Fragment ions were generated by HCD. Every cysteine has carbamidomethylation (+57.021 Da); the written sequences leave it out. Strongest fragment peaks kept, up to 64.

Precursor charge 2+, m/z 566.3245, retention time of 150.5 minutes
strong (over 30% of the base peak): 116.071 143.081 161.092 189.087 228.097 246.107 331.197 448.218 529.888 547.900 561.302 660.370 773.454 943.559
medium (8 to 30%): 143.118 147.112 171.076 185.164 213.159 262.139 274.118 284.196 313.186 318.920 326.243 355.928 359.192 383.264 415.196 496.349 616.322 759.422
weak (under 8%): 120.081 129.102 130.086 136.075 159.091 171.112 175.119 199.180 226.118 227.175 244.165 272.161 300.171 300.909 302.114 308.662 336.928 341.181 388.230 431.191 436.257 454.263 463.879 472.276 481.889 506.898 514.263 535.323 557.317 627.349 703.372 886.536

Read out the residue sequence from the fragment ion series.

Precursor record: m/z 566.3245 | charge 2+ | neutral mass 1130.634 Da.

y series | from C-terminus | start H2O + H+ (19.018):
y1 147.112: +128.094 = K
y2 262.139: +115.027 = D
y3 448.218: +186.079 = W
y4 561.302: +113.084 = L/I
y5 660.370: +99.068 = V
y6 773.454: +113.084 = L/I
y7 886.536: +113.082 = L/I
y8 943.559: +57.023 = G
MH+ minus the last y ion: 188.08 = a gap, perhaps S + T

b-ion ladder, read starting at the N-terminus, from a single proton (1.007):
b2 189.087: +188.080 = a gap, perhaps G + M, or S + T
b3 246.107: +57.020 = G
b4 359.192: +113.085 = L/I
b5 472.276: +113.084 = L/I

What the steps support is <gap 188.080>GLLVLWDK; they leave the rest open. L is written for L/I.

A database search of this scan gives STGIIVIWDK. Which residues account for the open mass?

Gap 188.080 -> ST (188.080)
Total: 1130.634 Da calculated, 1130.634 Da from the precursor.

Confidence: 99%
Assigned peaks: y1-18 (129.102), y1-17 (130.086), internal-GI-28 (143.118), y1 (147.112), W immonium (159.091), a2 (161.092), b2-18 (171.076), internal-GI (171.112), internal-IV-28 (185.164), b2 (189.087), internal-II-28 (199.180), internal-IV (213.159), internal-II (227.175), b3-18 (228.097), b3 (246.107), y2 (262.139), internal-TGI (272.161), internal-WD-28 (274.118), internal-GII (284.196), internal-IW (300.171), internal-WD (302.114), internal-IIV (326.243), a4 (331.197), b4-18 (341.181), b4 (359.192), internal-GIIV (383.264), internal-IWD (415.196), y3-17 (431.191), y3 (448.218), b5-18 (454.263), b5 (472.276), internal-VIWD (514.263), precursor-18^2 (557.317), y4 (561.302), y5 (660.370), y6 (773.454), y7 (886.536), y8 (943.559)